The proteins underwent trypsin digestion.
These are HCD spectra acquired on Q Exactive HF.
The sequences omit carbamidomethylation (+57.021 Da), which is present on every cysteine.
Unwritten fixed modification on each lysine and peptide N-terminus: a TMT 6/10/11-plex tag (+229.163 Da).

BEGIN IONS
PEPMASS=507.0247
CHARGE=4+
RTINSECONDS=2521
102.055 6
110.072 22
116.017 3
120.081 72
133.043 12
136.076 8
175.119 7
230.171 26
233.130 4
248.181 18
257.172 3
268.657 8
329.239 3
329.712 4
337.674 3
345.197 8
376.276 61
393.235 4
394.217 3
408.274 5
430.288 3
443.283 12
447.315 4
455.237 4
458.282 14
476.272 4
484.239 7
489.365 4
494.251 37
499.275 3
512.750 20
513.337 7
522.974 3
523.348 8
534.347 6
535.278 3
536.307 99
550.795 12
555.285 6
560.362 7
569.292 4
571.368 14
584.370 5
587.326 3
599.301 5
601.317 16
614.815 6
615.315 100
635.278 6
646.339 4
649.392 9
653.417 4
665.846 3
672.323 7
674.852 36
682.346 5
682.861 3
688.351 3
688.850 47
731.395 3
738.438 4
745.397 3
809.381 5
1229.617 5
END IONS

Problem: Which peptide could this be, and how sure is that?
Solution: DIEREDIEFICK
Confidence in the match: confident, 99%

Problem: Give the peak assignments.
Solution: 615.32 is b8++, 536.31 is y2, 120.08 is immonium F, 376.28 is y1, 688.85 is b9++, 494.25 is b6++, 230.17 is tag ion, 458.28 is b2, 550.80 is b7++, 133.04 is immonium C(cam), 649.39 is y3, 345.20 is b1, 268.66 is y2++, 102.06 is immonium E, 1229.62 is b8, 745.40 is b10++, 587.33 is b3, 430.29 is a2

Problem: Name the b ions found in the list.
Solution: b1, b2, b3, b6, b7, b8, b9 and b10.

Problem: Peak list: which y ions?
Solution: y1, y2 and y3.